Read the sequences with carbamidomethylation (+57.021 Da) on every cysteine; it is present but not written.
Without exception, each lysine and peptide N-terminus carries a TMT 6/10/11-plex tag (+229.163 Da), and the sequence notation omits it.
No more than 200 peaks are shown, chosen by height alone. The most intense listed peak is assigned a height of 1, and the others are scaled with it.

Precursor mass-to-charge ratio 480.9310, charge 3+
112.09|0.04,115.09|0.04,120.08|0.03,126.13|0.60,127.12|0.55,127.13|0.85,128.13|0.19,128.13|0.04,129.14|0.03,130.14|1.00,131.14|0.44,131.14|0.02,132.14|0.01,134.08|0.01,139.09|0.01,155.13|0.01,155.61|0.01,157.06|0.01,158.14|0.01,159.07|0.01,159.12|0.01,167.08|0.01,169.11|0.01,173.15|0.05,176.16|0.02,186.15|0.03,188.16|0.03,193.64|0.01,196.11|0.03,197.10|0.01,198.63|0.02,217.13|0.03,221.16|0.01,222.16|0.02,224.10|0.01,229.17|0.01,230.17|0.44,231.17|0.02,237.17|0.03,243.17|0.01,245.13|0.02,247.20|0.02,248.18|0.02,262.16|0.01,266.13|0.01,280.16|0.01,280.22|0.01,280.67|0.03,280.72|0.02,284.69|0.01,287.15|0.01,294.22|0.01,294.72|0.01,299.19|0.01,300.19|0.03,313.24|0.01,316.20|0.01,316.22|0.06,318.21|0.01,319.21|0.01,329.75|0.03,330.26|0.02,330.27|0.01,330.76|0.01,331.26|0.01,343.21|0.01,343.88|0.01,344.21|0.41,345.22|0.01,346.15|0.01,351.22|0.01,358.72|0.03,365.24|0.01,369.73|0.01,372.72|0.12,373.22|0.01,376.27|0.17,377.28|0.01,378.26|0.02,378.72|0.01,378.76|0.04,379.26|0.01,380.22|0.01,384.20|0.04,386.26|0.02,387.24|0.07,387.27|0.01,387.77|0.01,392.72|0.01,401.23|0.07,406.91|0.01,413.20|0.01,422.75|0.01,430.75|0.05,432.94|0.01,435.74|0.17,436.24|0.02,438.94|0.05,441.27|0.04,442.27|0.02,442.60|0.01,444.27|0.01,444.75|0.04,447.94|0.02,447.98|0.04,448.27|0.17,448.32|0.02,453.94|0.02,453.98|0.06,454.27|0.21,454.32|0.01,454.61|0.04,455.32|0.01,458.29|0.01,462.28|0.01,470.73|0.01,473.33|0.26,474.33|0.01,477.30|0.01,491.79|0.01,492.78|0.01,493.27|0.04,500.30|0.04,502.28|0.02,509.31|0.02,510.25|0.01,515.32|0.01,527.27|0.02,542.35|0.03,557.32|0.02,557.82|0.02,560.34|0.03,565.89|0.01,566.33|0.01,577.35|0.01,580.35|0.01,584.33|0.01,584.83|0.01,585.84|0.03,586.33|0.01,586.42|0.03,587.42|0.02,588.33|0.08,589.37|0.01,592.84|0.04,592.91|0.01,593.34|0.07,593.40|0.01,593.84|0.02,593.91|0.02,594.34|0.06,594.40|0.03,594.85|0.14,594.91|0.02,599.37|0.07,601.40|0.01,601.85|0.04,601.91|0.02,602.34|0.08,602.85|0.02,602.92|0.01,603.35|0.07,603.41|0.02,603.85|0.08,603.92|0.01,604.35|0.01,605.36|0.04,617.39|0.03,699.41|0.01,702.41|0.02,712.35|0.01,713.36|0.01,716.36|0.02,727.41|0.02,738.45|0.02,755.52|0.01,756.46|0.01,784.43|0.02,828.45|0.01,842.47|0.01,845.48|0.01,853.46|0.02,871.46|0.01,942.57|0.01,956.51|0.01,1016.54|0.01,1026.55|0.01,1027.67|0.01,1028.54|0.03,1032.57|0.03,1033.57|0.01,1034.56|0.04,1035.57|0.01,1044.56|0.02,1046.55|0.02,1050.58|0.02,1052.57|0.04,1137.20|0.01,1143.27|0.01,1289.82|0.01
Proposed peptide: NPFRGS(+79.97)PK
Certainty: 99%
Next best: none close
Calculated monoisotopic mass: 1439.7692 Da | Cleavages seen: 7 of 7 | Protein match: Zinc finger protein 638 (ZNF638, Q14966) | Position in protein: 547-554 | Precursor neutral mass: 1439.771 Da | Order taken from the database: none
Fragment assignments: imm R-NH3 at 112.09, imm F at 120.08, reporter ion at 126.13, reporter ion at 127.12, reporter ion at 127.13, reporter ion at 128.13, reporter ion at 128.13, reporter ion at 129.14, reporter ion at 130.14, reporter ion at 131.14, reporter ion at 131.14, reporter ion isotope at 132.14, intact tag at 230.17, intact tag isotope at 231.17, y(2)++ at 237.17, y(4)-H3PO4++ at 300.19, a(1) at 316.22, b(1) at 344.21, b(1) isotope at 345.22, b(4)++ at 372.72, b(4)++ isotope at 373.22, y(1) at 376.27, y(1) isotope at 377.28, b(5)-NH3++ at 392.72, b(5)++ at 401.23, b(6)-H3PO4++ at 435.74, b(6)-H3PO4++ isotope at 436.24, b(2) at 441.27, b(2) isotope at 442.27, p-H3PO4+++ at 448.27, y(2)-H2O at 455.32, y(2) at 473.33, y(2) isotope at 474.33, y(7)-H3PO4++ at 500.30, y(3)-H3PO4 at 542.35, a(3) at 560.34, b(3) at 588.33, y(4)-H3PO4 at 599.37, b(4)-NH3 at 727.41, b(5)-NH3 at 784.43

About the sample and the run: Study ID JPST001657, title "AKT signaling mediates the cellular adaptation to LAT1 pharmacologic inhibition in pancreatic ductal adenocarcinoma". The origin of the sample is Homo sapiens. The study asks how pancreatic cancer cells adapt to pharmacologic inhibition of the amino acid transporter LAT1. MIA PaCa-2 cells were treated with the LAT1 inhibitor JPH203, and a second experiment combined it with the AKT inhibitor MK-2206. Each experiment is one TMT-multiplexed set: the phosphoproteomics set was enriched by IMAC and run as several fractions, and the combination set was run as two runs. Proteins were proteolysed with trypsin. Data acquired on Q Exactive.